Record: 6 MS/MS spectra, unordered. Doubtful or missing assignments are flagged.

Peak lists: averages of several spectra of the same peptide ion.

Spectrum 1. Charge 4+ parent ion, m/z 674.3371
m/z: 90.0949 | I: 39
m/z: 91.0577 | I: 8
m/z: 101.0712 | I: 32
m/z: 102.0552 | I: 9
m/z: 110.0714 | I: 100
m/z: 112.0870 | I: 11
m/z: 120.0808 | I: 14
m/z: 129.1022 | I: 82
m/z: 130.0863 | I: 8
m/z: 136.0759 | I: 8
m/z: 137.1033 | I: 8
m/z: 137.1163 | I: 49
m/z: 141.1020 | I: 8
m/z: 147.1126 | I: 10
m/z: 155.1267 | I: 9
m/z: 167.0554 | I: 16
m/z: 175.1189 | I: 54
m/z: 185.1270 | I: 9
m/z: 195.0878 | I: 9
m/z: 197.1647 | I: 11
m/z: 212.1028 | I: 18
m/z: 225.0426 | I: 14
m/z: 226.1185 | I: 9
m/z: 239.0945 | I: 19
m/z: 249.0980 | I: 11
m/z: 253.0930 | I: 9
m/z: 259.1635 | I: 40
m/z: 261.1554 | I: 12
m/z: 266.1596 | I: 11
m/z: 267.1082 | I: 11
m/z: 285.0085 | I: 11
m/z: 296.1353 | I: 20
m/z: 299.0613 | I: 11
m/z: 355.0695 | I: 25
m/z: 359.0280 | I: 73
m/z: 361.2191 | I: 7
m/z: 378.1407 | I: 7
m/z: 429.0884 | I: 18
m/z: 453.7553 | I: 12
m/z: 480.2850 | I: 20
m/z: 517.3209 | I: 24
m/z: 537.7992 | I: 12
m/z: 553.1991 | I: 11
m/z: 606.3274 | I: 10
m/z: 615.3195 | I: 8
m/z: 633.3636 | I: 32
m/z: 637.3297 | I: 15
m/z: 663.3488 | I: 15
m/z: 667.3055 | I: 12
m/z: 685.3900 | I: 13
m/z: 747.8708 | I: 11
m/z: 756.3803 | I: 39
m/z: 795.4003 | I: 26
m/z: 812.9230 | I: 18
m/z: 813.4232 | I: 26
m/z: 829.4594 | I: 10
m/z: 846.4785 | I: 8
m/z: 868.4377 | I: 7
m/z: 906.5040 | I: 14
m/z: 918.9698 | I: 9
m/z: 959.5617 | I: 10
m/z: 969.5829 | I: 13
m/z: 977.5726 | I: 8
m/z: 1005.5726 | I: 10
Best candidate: KLEEHGM(ox)TQLGENHDITLDVSRR (90%)
Monoisotopic mass: 2693.3191 Da
Source protein: NADPH-dependent aldehyde reductase YqhD (yqhD, Q46856)
Protein positions: 359-381
Ion assignments: 175.1189 (y1 +R), 517.3209 (y4 +VSR), 259.1635 (y4^2+), 846.4785 (y7 +TLD), 959.5617 (y8 +I), 480.2850 (y8^2+), 537.7992 (y9^2+ +D), 606.3274 (y10^2+ +H), 663.3488 (y11^2+ +N), 756.3803 (y13^2+ +GE), 812.9230 (y14^2+ +L), 637.3297 (b5), 615.3195 (y5-17), 829.4594 (y7-17), 747.8708 (y13-17^2+), 868.4377 (y15-17^2+), 918.9698 (y16-17^2+), 101.0712 (Imm-Q), 102.0552 (Imm-E), 110.0714 (Imm-H), 112.0870 (Imm-R-17), 813.4232 (y14^2+ 13C)

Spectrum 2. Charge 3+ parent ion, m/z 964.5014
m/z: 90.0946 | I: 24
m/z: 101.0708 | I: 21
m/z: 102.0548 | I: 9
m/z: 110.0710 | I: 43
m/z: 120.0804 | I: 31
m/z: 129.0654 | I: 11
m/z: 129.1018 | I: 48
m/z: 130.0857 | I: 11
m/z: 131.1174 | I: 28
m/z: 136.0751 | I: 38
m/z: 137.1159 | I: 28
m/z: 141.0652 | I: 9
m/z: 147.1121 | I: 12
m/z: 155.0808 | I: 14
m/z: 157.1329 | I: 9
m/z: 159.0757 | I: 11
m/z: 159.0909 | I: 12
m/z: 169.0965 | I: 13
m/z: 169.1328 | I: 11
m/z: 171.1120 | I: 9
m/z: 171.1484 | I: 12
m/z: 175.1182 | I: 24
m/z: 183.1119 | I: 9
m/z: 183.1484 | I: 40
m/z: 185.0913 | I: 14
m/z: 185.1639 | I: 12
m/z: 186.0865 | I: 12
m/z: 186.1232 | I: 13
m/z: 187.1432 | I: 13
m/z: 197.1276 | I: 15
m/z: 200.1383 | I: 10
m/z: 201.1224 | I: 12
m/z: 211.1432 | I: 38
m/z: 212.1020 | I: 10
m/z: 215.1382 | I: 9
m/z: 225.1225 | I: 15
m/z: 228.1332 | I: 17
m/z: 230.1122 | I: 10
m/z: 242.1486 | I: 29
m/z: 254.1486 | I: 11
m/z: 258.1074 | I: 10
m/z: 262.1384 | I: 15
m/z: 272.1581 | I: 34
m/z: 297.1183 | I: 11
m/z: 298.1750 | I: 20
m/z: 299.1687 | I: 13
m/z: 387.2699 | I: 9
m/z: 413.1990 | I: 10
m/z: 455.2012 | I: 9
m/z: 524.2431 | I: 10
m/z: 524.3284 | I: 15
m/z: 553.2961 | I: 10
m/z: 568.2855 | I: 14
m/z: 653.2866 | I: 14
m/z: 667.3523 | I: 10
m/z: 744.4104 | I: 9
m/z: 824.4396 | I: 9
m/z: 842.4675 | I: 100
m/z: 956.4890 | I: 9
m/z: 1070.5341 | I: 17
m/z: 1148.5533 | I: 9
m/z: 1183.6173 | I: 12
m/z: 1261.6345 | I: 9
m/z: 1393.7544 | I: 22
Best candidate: LQEGQN(deam)IALVSDAGTPLINDPGYHLVR (50%); alternatively LQEGQ(deam)NIALVSDAGTPLINDPGYHLVR (35%)
The site of the modification is ambiguous.
Source protein: Ribosomal RNA small subunit methyltransferase I (rsmI, P67087)
Protein positions: 81-107
Ion assignments, assuming the first: 175.1182 (y1 +R), 387.2699 (y3 +LV), 524.3284 (y4 +H), 744.4104 (y6 +GY), 956.4890 (y8 +DP), 1070.5341 (y9 +N), 1183.6173 (y10 +I), 1393.7544 (y12 +PL), 242.1486 (b2 +LQ), 824.4396 (y7-17), 225.1225 (b2-17), 653.2866 (b6-18), 212.1020 (int(AGT-18)), 230.1122 (int(AGT)), 455.2012 (int(PGYH)), 553.2961 (int(PLIND)), 568.2855 (int(PGYHL)), 667.3523 (int(PGYHLV)), 101.0708 (Imm-Q), 102.0548 (Imm-E), 110.0710 (Imm-H), 136.0751 (Imm-Y)

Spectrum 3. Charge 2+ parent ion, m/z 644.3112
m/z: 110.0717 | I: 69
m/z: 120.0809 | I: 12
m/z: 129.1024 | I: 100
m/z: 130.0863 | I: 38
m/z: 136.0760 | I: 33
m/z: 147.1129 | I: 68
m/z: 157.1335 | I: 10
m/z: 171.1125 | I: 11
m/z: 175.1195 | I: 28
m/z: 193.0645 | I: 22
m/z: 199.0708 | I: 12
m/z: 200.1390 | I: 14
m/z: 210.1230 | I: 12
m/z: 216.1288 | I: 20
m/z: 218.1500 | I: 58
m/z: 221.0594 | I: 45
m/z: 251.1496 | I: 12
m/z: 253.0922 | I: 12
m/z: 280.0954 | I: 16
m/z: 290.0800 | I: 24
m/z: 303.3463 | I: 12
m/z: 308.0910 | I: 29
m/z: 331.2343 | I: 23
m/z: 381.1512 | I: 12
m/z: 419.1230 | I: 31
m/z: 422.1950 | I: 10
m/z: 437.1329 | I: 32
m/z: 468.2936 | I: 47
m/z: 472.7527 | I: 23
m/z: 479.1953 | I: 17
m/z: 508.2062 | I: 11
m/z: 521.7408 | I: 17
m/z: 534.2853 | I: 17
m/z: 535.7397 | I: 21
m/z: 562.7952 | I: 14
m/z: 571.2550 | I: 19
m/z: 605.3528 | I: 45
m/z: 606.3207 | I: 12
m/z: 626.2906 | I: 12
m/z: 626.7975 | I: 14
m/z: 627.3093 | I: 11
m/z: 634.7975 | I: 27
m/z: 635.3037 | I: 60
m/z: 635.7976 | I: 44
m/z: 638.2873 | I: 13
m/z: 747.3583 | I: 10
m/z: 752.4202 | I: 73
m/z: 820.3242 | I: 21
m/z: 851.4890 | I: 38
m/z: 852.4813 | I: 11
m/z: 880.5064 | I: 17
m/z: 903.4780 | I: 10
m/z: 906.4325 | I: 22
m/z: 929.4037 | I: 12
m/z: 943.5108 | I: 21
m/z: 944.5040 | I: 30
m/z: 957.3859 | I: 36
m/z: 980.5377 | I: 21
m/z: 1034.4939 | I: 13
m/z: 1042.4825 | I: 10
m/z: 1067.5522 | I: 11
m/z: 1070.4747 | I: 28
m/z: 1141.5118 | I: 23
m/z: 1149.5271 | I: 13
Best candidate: M(diox)GSEVFHHLAK (99%)
Monoisotopic mass: 1286.6078 Da
Source protein: Enolase (eno, P0A6P9)
Protein positions: 185-195
Ion assignments: 147.1129 (y1 +K), 218.1500 (y2 +A), 331.2343 (y3 +L), 468.2936 (y4 +H), 605.3528 (y5 +H), 752.4202 (y6 +F), 851.4890 (y7 +V), 980.5377 (y8 +E), 1067.5522 (y9 +S), 534.2853 (y9^2+), 562.7952 (y10^2+ +G), 221.0594 (b2 +M(diox)G), 308.0910 (b3 +S), 437.1329 (b4 +E), 820.3242 (b7 +VFH), 957.3859 (b8 +H), 479.1953 (b8^2+), 1070.4747 (b9 +L), 535.7397 (b9^2+), 1141.5118 (b10 +A), 571.2550 (b10^2+), 129.1024 (y1-18), 130.0863 (y1-17), 200.1390 (y2-18), 290.0800 (b3-18), 419.1230 (b4-18), 193.0645 (a2), 280.0954 (a3), 929.4037 (a8), 1042.4825 (a9), 635.3037 (parent-18^2+), 635.7976 (parent-17^2+), 251.1496 (int(HL)), 422.1950 (int(FHH)), 110.0717 (Imm-H), 120.0809 (Imm-F), 852.4813 (y7 13C)

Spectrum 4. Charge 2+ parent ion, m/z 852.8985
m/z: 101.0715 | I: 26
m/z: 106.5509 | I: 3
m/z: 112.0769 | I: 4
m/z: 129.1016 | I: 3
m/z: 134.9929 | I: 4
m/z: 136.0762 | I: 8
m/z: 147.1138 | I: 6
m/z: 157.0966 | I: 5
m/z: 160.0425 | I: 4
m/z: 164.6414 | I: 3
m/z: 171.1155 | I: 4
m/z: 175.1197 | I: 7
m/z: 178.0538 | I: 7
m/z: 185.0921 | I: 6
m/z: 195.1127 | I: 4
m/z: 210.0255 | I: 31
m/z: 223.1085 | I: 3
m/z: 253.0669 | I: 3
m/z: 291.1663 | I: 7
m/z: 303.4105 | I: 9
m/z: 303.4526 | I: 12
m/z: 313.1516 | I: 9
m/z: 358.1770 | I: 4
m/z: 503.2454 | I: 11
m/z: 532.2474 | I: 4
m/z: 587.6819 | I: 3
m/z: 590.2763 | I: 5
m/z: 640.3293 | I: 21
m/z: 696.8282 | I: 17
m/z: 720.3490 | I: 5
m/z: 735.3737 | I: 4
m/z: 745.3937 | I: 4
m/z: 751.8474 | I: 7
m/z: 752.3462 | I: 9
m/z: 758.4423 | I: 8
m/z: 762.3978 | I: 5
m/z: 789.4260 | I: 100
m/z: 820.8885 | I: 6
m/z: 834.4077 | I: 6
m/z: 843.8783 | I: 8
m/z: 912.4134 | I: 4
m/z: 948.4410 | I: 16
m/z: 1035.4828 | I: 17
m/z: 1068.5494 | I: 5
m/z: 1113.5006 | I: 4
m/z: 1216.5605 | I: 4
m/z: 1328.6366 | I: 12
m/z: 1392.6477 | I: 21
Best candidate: SPQPLM(ox)SPAW(kyn)SPDGSK (99%)
Monoisotopic mass: 1703.7825 Da
Source protein: Tol-Pal system protein TolB (tolB, P0A855)
Protein positions: 198-213
Ion assignments: 147.1138 (y1 +K), 291.1663 (y3 +GS), 503.2454 (y5 +PD), 590.2763 (y6 +S), 948.4410 (y9 +PAW(kyn)), 1035.4828 (y10 +S), 1392.6477 (y13 +PLM(ox)), 696.8282 (y13^2+), 185.0921 (b2 +SP), 313.1516 (b3 +Q), 129.1016 (y1-18), 1328.6366 (y13-64), 751.8474 (y14-18^2+), 752.3462 (y14-17^2+), 157.0966 (a2), 820.8885 (parent-64^2+), 358.1770 (int(PLM(ox))), 101.0715 (Imm-Q)

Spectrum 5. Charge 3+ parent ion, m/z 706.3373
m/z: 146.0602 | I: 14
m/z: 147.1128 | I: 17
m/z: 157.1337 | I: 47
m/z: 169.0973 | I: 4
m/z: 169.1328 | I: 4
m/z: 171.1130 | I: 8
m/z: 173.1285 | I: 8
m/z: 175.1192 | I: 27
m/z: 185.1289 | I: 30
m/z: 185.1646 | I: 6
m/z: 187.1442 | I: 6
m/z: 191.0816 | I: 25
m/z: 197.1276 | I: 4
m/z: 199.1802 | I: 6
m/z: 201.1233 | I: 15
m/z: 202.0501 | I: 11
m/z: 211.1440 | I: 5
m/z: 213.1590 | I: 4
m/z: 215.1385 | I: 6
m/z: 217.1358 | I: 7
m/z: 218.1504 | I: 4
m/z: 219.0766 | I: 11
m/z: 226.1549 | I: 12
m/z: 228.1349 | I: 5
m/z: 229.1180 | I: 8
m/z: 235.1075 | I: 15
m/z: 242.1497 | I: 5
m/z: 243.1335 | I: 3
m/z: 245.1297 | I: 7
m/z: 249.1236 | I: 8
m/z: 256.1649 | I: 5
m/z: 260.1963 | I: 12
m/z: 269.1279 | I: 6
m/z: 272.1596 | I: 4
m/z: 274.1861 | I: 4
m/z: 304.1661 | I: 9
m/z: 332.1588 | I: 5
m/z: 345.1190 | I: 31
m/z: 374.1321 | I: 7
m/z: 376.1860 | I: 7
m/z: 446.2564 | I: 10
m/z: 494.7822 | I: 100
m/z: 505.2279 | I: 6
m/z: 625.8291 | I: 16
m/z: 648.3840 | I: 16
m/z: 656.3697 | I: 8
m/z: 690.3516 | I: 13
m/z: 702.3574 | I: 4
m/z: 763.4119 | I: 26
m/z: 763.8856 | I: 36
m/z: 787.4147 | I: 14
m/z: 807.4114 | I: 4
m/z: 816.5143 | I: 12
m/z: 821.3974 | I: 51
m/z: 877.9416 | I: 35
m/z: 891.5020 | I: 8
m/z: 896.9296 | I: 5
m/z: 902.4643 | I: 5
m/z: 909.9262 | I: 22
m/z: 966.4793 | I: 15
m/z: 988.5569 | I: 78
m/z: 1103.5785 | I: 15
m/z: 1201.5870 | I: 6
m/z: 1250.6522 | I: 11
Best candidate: GSW(diox)LDFEFDPKDNLFVR (99%)
Monoisotopic mass: 2115.9902 Da
Source protein: DNA-directed RNA polymerase subunit beta (rpoB, P0A8V2)
Protein positions: 181-197
Ion assignments: 175.1192 (y1 +R), 274.1861 (y2 +V), 648.3840 (y5 +NLF), 763.4119 (y6 +D), 891.5020 (y7 +K), 446.2564 (y7^2+), 988.5569 (y8 +P), 494.7822 (y8^2+), 1103.5785 (y9 +D), 1250.6522 (y10 +F), 625.8291 (y10^2+), 690.3516 (y11^2+ +E), 763.8856 (y12^2+ +F), 821.3974 (y13^2+ +D), 877.9416 (y14^2+ +L), 345.1190 (b3-18), 201.1233 (int(LD-28)), 226.1549 (int(PK)), 228.1349 (int(NL)), 229.1180 (int(LD)), 304.1661 (int(W(diox)L-28)), 332.1588 (int(W(diox)L)), 376.1860 (int(LDF)), 505.2279 (int(LDFE))

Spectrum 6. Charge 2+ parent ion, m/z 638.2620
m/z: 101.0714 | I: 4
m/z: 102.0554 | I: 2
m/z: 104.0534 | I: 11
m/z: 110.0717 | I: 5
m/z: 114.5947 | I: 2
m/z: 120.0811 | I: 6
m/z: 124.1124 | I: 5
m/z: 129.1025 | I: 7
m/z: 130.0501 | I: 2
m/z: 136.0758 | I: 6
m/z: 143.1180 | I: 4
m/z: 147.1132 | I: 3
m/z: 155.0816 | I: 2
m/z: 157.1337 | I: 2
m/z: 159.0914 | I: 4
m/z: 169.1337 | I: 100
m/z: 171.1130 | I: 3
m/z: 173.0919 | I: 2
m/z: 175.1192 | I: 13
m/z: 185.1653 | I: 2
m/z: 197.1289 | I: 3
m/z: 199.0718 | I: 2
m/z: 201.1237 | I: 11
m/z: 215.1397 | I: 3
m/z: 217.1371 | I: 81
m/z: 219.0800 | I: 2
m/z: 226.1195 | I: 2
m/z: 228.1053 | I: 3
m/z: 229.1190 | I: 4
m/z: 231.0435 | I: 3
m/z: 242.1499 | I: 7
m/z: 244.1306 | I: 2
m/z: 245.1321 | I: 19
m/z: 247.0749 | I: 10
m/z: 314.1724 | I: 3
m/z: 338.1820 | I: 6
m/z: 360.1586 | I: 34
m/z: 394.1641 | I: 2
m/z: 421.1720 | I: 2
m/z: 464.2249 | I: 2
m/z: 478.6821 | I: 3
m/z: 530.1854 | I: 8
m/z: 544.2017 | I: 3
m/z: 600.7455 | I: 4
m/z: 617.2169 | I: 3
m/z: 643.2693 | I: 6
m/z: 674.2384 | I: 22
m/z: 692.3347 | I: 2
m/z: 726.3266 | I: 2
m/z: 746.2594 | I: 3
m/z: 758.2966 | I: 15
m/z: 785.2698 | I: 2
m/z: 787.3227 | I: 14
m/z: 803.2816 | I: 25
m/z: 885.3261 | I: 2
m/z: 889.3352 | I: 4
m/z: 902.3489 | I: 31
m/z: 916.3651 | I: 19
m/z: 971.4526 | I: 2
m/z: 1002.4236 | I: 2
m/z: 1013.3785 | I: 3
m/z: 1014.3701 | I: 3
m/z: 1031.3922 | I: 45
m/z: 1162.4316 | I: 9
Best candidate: LMDLGC(gsh)YR (99%)
Monoisotopic mass: 1274.5094 Da
Source protein: Small ribosomal subunit protein uS13 (rpsM, P0A7S9)
Protein positions: 80-87
Ion assignments: 175.1192 (y1 +R), 338.1820 (y2 +Y), 746.2594 (y3 +C(gsh)), 803.2816 (y4 +G), 916.3651 (y5 +L), 1031.3922 (y6 +D), 1162.4316 (y7 +M), 245.1321 (b2 +LM), 360.1586 (b3 +D), 785.2698 (y4-18), 1013.3785 (y6-18), 1014.3701 (y6-17), 217.1371 (a2), 143.1180 (int(LG-28)), 171.1130 (int(LG)), 201.1237 (int(DL-28)), 219.0800 (int(MD-28)), 229.1190 (int(DL)), 247.0749 (int(MD)), 104.0534 (Imm-M), 136.0758 (Imm-Y)

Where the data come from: The sample comes from Escherichia coli. Method used for fragmentation: HCD.